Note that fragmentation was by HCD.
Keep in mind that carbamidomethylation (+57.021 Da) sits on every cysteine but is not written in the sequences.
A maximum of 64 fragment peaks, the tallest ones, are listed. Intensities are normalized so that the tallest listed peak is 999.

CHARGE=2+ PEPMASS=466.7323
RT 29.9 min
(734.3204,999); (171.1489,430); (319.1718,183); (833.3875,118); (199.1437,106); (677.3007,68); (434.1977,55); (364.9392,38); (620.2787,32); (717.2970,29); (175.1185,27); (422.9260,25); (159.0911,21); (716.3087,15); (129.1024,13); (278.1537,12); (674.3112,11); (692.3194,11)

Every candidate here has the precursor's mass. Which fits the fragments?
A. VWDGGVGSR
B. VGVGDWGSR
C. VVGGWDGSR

C, VVGGWDGSR. Per candidate, the matched b and y ions number 3 for A, 5 for B and 8 for C.

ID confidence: high
Explained peaks: y1 = 175.1185 | y3 = 319.1718 | y4 = 434.1977 | y5 = 620.2787 | y6 = 677.3007 | y7 = 734.3204 | y8 = 833.3875 | b2 = 199.1437 | y7-H2O = 716.3087 | y7-NH3 = 717.2970 | a2 = 171.1489 | Imm-W = 159.0911